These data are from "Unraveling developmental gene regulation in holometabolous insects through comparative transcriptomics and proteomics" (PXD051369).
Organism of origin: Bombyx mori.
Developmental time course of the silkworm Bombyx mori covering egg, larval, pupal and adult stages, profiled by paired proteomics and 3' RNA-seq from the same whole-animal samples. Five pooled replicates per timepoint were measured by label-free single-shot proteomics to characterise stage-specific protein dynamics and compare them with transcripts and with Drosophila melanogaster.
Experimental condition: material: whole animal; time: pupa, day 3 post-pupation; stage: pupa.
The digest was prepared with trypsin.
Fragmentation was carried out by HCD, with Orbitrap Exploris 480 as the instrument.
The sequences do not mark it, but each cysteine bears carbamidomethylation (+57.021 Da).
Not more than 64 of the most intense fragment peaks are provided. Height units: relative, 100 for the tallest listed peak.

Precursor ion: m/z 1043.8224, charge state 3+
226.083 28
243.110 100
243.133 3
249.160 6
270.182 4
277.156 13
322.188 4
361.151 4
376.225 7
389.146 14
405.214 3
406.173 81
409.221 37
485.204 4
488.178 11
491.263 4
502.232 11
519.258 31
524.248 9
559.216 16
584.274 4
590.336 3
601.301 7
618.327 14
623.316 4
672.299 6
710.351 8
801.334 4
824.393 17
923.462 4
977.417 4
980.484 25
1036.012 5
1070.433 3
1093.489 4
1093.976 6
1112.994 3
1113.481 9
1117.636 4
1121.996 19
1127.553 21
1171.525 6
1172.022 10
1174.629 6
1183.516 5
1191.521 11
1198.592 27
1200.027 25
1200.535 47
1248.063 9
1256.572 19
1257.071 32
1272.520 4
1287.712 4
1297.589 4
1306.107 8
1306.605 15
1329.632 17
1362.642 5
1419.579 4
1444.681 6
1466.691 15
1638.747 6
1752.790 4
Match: NQYLVLGVGTNW(+31.99)NGDHMAFGVNSVDSFR (fairly confident, 85%)
Chemical formula: C137H201N39O44S | Calculated mass: 3128.4410 Da | Precursor mass error: +1.4 ppm | Matched intensity: 88% | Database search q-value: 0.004 | Precursor neutral mass: 3128.445 Da | Order taken from the database: N1-Q2, G9-W12, G14-D15, F27-R28
Annotated peaks:
mz,ion
322.19,y2
409.22,y3
524.25,y4
623.32,y5
710.35,y6
824.39,y7
923.46,y8
980.48,y9
1127.55,y10
1198.59,y11
1329.63,y12
1466.69,y13
1638.75,y15
1752.79,y16
1122.00,y20++
1171.53,y21++
1200.03,y22++
1256.57,y23++
1306.11,y24++
1362.64,y25++
243.11,b2
406.17,b3
519.26,b4
618.33,b5
977.42,y17-NH3++
1113.48,y20-NH3++
1191.52,y22-NH3++
1248.06,y23-NH3++
1297.59,y24-NH3++
226.08,b2-NH3
389.15,b3-NH3
502.23,b4-NH3
601.30,b5-NH3
491.26,a4
590.34,a5
249.16,internal YL-CO
270.18,internal VLG
277.16,internal YL
376.23,internal YLV
405.21,internal QYL
1172.02,y21++ 13C
1200.54,y22++ 13C
1257.07,y23++ 13C
1306.61,y24++ 13C